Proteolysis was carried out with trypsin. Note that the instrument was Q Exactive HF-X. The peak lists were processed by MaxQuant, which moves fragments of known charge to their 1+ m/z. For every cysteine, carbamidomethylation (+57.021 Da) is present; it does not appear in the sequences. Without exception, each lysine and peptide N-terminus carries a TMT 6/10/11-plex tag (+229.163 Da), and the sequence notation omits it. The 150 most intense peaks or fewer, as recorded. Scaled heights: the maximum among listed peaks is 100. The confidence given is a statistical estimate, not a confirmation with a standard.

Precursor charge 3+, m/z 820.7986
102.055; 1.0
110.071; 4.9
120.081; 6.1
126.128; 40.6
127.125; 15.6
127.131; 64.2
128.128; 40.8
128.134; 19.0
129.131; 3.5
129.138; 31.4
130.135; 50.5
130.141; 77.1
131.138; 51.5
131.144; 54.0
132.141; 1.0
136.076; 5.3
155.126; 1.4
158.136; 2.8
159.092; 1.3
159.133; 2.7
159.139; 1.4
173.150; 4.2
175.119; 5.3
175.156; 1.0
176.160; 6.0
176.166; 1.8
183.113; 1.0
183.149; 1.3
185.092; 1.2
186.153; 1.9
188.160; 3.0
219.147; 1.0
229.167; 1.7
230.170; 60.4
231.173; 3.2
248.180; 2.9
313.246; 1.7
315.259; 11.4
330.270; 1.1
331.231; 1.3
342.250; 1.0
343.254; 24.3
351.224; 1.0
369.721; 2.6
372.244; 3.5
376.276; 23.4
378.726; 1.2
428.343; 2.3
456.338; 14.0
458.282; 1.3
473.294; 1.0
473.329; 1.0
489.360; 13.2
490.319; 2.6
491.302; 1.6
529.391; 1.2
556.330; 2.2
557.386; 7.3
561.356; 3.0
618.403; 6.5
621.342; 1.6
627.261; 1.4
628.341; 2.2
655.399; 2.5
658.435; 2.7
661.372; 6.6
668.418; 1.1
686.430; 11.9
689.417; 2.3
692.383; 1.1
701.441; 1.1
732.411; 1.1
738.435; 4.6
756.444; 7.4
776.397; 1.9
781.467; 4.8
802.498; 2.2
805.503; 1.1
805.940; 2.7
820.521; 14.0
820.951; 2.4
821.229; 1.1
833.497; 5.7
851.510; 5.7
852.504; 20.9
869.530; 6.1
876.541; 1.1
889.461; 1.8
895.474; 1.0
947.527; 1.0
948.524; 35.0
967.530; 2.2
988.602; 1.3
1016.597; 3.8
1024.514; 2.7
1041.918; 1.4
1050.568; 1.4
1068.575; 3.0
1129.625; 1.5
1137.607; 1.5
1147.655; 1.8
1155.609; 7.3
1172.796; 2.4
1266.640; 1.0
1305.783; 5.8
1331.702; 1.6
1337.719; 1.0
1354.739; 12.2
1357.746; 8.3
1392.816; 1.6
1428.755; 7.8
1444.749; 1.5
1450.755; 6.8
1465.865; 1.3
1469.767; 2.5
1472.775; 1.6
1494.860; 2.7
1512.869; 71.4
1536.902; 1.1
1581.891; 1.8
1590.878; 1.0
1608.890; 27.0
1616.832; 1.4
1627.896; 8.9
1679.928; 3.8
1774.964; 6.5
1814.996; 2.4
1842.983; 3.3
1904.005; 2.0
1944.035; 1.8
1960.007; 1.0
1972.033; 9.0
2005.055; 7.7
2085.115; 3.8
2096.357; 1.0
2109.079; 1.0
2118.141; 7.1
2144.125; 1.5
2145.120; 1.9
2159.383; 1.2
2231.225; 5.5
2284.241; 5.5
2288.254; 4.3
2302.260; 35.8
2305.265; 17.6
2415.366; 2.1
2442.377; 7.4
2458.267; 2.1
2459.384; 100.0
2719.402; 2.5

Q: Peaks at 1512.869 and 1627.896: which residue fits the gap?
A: The residue mass of asparagine (N) with deamidation is 115.027, which matches the gap of 115.027.

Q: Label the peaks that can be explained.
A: y(1) at 376.276, y(2) at 489.360, y(3) at 618.403, y(4) at 781.467, y(5) at 852.504, y(6) at 967.530, y(7) at 1068.575, y(8) at 1155.609, y(9) at 1512.869, y(10) at 1627.896, y(11) at 1774.964, y(12) at 1904.005, y(13) at 2005.055, y(14) at 2118.141, b(1) at 343.254, b(2) at 456.338, b(3) at 557.386, b(4) at 686.430, b(5) at 833.497, b(6) at 948.524, b(7) at 1305.783, b(8) at 1392.816, b(10) at 1608.890, b(11) at 1679.928, b(12) at 1842.983, b(13) at 1972.033, b(14) at 2085.115, y(7)-18 at 1050.568, y(8)-18 at 1137.607, y(9)-18 at 1494.860, y(10)-17^2 at 805.940, b(4)-18 at 668.418, b(9)-18^2 at 738.435, b(10)-18 at 1590.878, a(1) at 315.259, a(2) at 428.343, a(3) at 529.391, a(4) at 658.435, a(5) at 805.503, a(12) at 1814.996, a(13) at 1944.035, int(N(deam)K) at 473.294, int(N(deam)KST) at 661.372, E immonium at 102.055, F immonium at 120.081, Y immonium at 136.076, whole tag at 230.170, reporter ion at 126.128, reporter ion at 127.125, reporter ion at 127.131, reporter ion at 128.128, reporter ion at 128.134, reporter ion at 129.131, reporter ion at 129.138, reporter ion at 130.135, reporter ion at 130.141, reporter ion at 131.138, reporter ion at 131.144, reporter ion M+1 at 132.141, whole tag M+1 at 231.173

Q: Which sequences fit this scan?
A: LLTEFN(deam)KSTDAYELK
Probability: 0.99

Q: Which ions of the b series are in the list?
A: b1, b2, b3, b4, b5, b6, b7, b8, b10, b11, b12, b13 and b14.

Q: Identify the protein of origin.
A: Serpin B3 (SERPINB3, P29508), residues 88 to 102; number of other genes with the same peptide: 1.

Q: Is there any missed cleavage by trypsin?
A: The count is 1, after K7.